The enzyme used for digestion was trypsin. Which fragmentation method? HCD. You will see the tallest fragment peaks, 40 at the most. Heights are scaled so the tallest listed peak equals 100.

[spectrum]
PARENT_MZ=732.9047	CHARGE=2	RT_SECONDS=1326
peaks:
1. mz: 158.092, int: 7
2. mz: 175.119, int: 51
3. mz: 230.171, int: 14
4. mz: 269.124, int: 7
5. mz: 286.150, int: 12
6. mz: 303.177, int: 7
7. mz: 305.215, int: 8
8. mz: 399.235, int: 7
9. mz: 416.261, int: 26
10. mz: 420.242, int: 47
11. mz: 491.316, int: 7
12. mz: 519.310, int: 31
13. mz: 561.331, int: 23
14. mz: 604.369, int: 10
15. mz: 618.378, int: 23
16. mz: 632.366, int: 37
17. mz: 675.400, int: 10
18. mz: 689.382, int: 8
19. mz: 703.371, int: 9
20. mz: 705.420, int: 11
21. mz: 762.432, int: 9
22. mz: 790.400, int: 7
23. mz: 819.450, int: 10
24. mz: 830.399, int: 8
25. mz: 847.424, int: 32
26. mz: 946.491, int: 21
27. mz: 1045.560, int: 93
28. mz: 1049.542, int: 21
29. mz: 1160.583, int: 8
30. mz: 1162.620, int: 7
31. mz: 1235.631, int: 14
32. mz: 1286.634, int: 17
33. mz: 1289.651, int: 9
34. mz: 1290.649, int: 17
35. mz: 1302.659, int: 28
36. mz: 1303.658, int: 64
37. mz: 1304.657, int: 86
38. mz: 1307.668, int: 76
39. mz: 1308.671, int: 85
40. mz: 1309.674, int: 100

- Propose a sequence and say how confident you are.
  [TMTpro]-DVVGSGTELQR
Match confidence: almost certain, 99%

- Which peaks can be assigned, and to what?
  y(1)-NH3 158.092
y(1) 175.119
y(2)-NH3 286.150
y(2) 303.177
cleaved tag 305.215
y(3)-NH3 399.235
y(3) 416.261
b(1) 420.242
a(2) 491.316
b(2) 519.310
b(3) 618.378
b(4) 675.400
y(6) 703.371
b(5) 762.432
y(7) 790.400
b(6) 819.450
y(8)-NH3 830.399
y(8) 847.424
y(9) 946.491
y(10) 1045.560
b(8) 1049.542
b(9) 1162.620